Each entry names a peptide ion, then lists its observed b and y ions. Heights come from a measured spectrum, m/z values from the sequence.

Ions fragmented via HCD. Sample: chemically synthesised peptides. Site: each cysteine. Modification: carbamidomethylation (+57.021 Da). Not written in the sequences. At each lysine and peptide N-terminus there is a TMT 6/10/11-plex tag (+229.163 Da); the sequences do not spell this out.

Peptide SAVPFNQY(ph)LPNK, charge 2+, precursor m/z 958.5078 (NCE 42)
#1 (317.202, 39%) "b1"
#2 (376.276, 24%) "y1"
#3 (388.239, 100%) "b2"
#4 (487.308, 59%) "b3"
#5 (490.319, 7%) "y2"
#6 (584.361, 1%) "b4"
#7 (587.371, 63%) "y3"
#8 (700.456, 11%) "y4"
#9 (731.429, 4%) "b5"
#10 (845.472, 4%) "b6"
#11 (943.485, 2%) "y5"
#12 (973.530, 4%) "b7"
#13 (1216.560, 1%) "b8"

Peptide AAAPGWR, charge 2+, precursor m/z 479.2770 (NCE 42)
#1 (175.119, 73%) "y1"
#2 (301.207, 32%) "b1"
#3 (361.198, 5%) "y2"
#4 (372.244, 70%) "b2"
#5 (418.220, 3%) "y3"
#6 (443.282, 100%) "b3"
#7 (515.273, 23%) "y4"
#8 (540.334, 7%) "b4"
#9 (586.310, 7%) "y5"
#10 (597.356, 46%) "b5"
#11 (657.347, 12%) "y6"

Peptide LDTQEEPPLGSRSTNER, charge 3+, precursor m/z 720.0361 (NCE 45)
#1 (175.119, 95%) "y1"
#2 (304.162, 9%) "y2"
#3 (343.254, 34%) "b1"
#4 (381.696, 1%) "y6²⁺"
#5 (418.204, 6%) "y3"
#6 (425.212, 2%) "y7²⁺"
#7 (453.723, 5%) "y8²⁺"
#8 (458.281, 100%) "b2"
#9 (510.265, 2%) "y9²⁺"
#10 (519.252, 10%) "y4"
#11 (558.791, 20%) "y10²⁺"
#12 (559.329, 46%) "b3"
#13 (606.284, 25%) "y5"
#14 (607.318, 83%) "y11²⁺"
#15 (671.839, 4%) "y12²⁺"
#16 (687.387, 74%) "b4"
#17 (736.360, 2%) "y13²⁺"
#18 (762.385, 1%) "y6"
#19 (800.390, 4%) "y14²⁺"
#20 (816.430, 76%) "b5"
#21 (849.417, 1%) "y7"
#22 (850.914, 10%) "y15²⁺"
#23 (906.439, 3%) "y8"
#24 (908.427, 3%) "y16²⁺"
#25 (945.473, 43%) "b6"
#26 (992.495, 2%) "b16²⁺"
#27 (1042.525, 2%) "b7"
#28 (1116.576, 5%) "y10"
#29 (1213.628, 6%) "y11"

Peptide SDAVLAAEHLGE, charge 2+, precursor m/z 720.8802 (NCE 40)
#1 (148.060, 5%) "y1"
#2 (205.082, 7%) "y2"
#3 (317.202, 6%) "b1"
#4 (318.166, 3%) "y3"
#5 (432.229, 38%) "b2"
#6 (455.225, 11%) "y4"
#7 (503.266, 45%) "b3"
#8 (562.301, 15%) "b9²⁺"
#9 (602.335, 100%) "b4"
#10 (715.419, 74%) "b5"
#11 (786.456, 63%) "b6"
#12 (857.493, 46%) "b7"
#13 (986.536, 48%) "b8"

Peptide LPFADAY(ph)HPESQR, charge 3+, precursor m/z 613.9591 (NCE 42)
#1 (175.119, 29%) "y1"
#2 (303.178, 5%) "y2"
#3 (308.656, 8%) "y5²⁺"
#4 (343.254, 79%) "b1"
#5 (377.186, 6%) "y6²⁺"
#6 (390.210, 29%) "y3"
#7 (440.307, 4%) "b2"
#8 (498.700, 1%) "y7²⁺"
#9 (519.252, 12%) "y4"
#10 (534.219, 2%) "y8²⁺"
#11 (587.375, 24%) "b3"
#12 (616.305, 100%) "y5"
#13 (658.413, 9%) "b4"
#14 (753.364, 12%) "y6"
#15 (773.440, 41%) "b5"
#16 (844.477, 16%) "b6"
#17 (996.393, 1%) "y7"
#18 (1067.431, 2%) "y8"
#19 (1087.506, 5%) "b7"
#20 (1182.458, 1%) "y9"
#21 (1253.495, 1%) "y10"

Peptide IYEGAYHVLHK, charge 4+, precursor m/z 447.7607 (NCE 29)
#1 (257.171, 21%) "y2²⁺"
#2 (288.187, 5%) "y5³⁺"
#3 (342.541, 18%) "y6³⁺"
#4 (343.254, 64%) "b1"
#5 (363.247, 16%) "y4²⁺"
#6 (366.220, 5%) "y7³⁺"
#7 (376.276, 63%) "y1"
#8 (385.228, 39%) "y8³⁺"
#9 (431.777, 59%) "y5²⁺"
#10 (506.318, 100%) "b2"
#11 (532.274, 5%) "b7²⁺"
#12 (548.827, 27%) "y7²⁺"
#13 (577.338, 89%) "y8²⁺"
#14 (626.419, 56%) "y3"
#15 (635.360, 22%) "b3"
#16 (638.350, 4%) "b9²⁺"
#17 (641.859, 6%) "y9²⁺"
#18 (692.382, 53%) "b4"
#19 (725.487, 25%) "y4"
#20 (763.419, 29%) "b5"
#21 (926.482, 5%) "b6"

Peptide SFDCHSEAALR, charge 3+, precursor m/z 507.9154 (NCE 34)
#1 (175.119, 28%) "y1"
#2 (288.203, 2%) "y2"
#3 (317.202, 4%) "b1"
#4 (359.240, 8%) "y3"
#5 (392.209, 25%) "y7²⁺"
#6 (430.277, 29%) "y4"
#7 (438.697, 23%) "b5²⁺"
#8 (464.271, 7%) "b2"
#9 (472.224, 48%) "y8²⁺"
#10 (482.213, 22%) "b6²⁺"
#11 (529.738, 2%) "y9²⁺"
#12 (546.734, 9%) "b7²⁺"
#13 (559.320, 39%) "y5"
#14 (579.298, 100%) "b3"
#15 (582.253, 13%) "b8²⁺"
#16 (603.272, 3%) "y10²⁺"
#17 (617.772, 10%) "b9²⁺"
#18 (646.352, 100%) "y6"
#19 (674.314, 2%) "b10²⁺"
#20 (739.328, 47%) "b4"
#21 (783.411, 8%) "y7"

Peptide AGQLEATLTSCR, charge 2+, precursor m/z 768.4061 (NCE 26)
#1 (175.119, 58%) "y1"
#2 (301.207, 82%) "b1"
#3 (335.150, 14%) "y2"
#4 (358.229, 24%) "b2"
#5 (422.182, 17%) "y3"
#6 (486.287, 63%) "b3"
#7 (523.229, 22%) "y4"
#8 (599.371, 46%) "b4"
#9 (618.306, 10%) "y11²⁺"
#10 (636.313, 14%) "y5"
#11 (728.414, 100%) "b5"
#12 (737.361, 35%) "y6"
#13 (799.451, 41%) "b6"
#14 (808.398, 89%) "y7"
#15 (900.499, 50%) "b7"
#16 (937.441, 52%) "y8"
#17 (1013.583, 51%) "b8"
#18 (1050.525, 45%) "y9"
#19 (1114.631, 49%) "b9"
#20 (1178.583, 17%) "y10"
#21 (1235.605, 76%) "y11"
#22 (1361.693, 22%) "b11"

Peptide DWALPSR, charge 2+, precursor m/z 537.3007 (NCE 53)
#1 (175.119, 48%) "y1"
#2 (262.151, 4%) "y2"
#3 (345.197, 100%) "b1"
#4 (359.204, 17%) "y3"
#5 (472.288, 4%) "y4"
#6 (531.276, 44%) "b2"
#7 (543.325, 3%) "y5"
#8 (602.314, 24%) "b3"
#9 (715.398, 2%) "b4"
#10 (729.404, 7%) "y6"

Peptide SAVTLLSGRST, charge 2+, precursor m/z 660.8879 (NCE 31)
#1 (120.066, 3%) "y1"
#2 (207.098, 14%) "y2"
#3 (317.202, 33%) "b1"
#4 (363.199, 3%) "y3"
#5 (388.239, 32%) "b2"
#6 (420.220, 6%) "y4"
#7 (487.308, 39%) "b3"
#8 (507.252, 16%) "y5"
#9 (557.843, 100%) "b9²⁺"
#10 (588.355, 31%) "b4"
#11 (601.359, 42%) "b10²⁺"
#12 (620.336, 16%) "y6"
#13 (701.440, 46%) "b5"
#14 (733.420, 15%) "y7"
#15 (814.524, 35%) "b6"
#16 (834.468, 26%) "y8"
#17 (901.556, 11%) "b7"
#18 (933.536, 14%) "y9"
#19 (958.577, 5%) "b8"
#20 (1004.573, 16%) "y10"

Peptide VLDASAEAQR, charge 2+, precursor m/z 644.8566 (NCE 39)
#1 (175.119, 71%) "y1"
#2 (303.178, 9%) "y2"
#3 (329.239, 65%) "b1"
#4 (374.215, 50%) "y3"
#5 (442.323, 22%) "b2"
#6 (503.257, 4%) "y4"
#7 (557.350, 72%) "b3"
#8 (574.294, 8%) "y5"
#9 (628.387, 24%) "b4"
#10 (661.326, 9%) "y6"
#11 (715.419, 33%) "b5"
#12 (732.363, 100%) "y7"
#13 (786.456, 32%) "b6"
#14 (847.390, 25%) "y8"
#15 (915.498, 51%) "b7"
#16 (960.474, 47%) "y9"
#17 (986.536, 18%) "b8"

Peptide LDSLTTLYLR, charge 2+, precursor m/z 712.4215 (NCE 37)
#1 (175.119, 100%) "y1"
#2 (288.203, 9%) "y2"
#3 (343.254, 27%) "b1"
#4 (451.266, 9%) "y3"
#5 (458.281, 69%) "b2"
#6 (545.313, 22%) "b3"
#7 (564.350, 8%) "y4"
#8 (658.397, 26%) "b4"
#9 (665.398, 9%) "y5"
#10 (759.445, 24%) "b5"
#11 (766.446, 15%) "y6"
#12 (860.493, 55%) "b6"
#13 (879.530, 11%) "y7"
#14 (966.562, 87%) "y8"
#15 (973.577, 48%) "b7"
#16 (1081.589, 46%) "y9"
#17 (1136.640, 28%) "b8"

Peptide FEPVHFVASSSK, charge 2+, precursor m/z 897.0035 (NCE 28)
#1 (376.276, 18%) "y1"
#2 (377.239, 21%) "b1"
#3 (463.308, 19%) "y2"
#4 (506.281, 100%) "b2"
#5 (550.340, 16%) "y3"
#6 (637.372, 22%) "y4"
#7 (702.402, 46%) "b4"
#8 (708.409, 43%) "y5"
#9 (807.477, 28%) "y6"
#10 (839.461, 16%) "b5"
#11 (954.546, 26%) "y7"
#12 (986.530, 21%) "b6"
#13 (1085.598, 17%) "b7"
#14 (1091.605, 34%) "y8"
#15 (1287.726, 47%) "y10"